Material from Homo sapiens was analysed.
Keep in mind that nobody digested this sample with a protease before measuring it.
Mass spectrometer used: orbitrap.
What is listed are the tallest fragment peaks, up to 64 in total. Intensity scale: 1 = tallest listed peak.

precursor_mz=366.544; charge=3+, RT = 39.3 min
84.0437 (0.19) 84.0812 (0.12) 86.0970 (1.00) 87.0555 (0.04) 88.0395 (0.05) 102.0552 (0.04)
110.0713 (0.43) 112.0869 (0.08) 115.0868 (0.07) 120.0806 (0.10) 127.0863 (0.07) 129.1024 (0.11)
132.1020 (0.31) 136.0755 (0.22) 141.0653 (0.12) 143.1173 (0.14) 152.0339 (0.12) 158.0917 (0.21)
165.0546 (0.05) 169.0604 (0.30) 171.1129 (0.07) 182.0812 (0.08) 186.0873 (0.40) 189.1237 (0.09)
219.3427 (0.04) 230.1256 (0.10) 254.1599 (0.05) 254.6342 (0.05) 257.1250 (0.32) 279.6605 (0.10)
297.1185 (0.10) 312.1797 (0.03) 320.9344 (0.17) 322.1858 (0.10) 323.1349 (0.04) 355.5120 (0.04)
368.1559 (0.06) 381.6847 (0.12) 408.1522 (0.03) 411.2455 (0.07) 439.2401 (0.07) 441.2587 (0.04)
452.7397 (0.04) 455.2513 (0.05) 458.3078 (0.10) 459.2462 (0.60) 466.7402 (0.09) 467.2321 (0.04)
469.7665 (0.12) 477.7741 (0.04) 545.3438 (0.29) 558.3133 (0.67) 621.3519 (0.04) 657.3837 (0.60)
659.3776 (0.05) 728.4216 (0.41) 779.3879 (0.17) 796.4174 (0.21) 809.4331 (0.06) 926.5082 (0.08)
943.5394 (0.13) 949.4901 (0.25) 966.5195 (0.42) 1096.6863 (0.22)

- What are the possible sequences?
  GPRQNSRLGL (0.99)

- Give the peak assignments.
  imm. Q-NH3 at 84.0437, imm. L/I at 86.0970, imm. N at 87.0555, imm. R-NH3 at 112.0869, a2 at 127.0863, y1 at 132.1020, y2-H2O at 171.1129, y2 at 189.1237, a4 at 411.2455, b4 at 439.2401, b8^2 at 455.2513, y4 at 458.3078, y5 at 545.3438, y6 at 659.3776, b7-NH3 at 779.3879, b7 at 796.4174, y8-NH3 at 926.5082, y8 at 943.5394, b9-NH3 at 949.4901, b9 at 966.5195
Likely co-fragmented peptide: GQNAAVVHRF (3+), giving b2 at 186.0873, y2 at 322.1858, y3 at 459.2462, y4 at 558.3133, y5 at 657.3837, y6 at 728.4216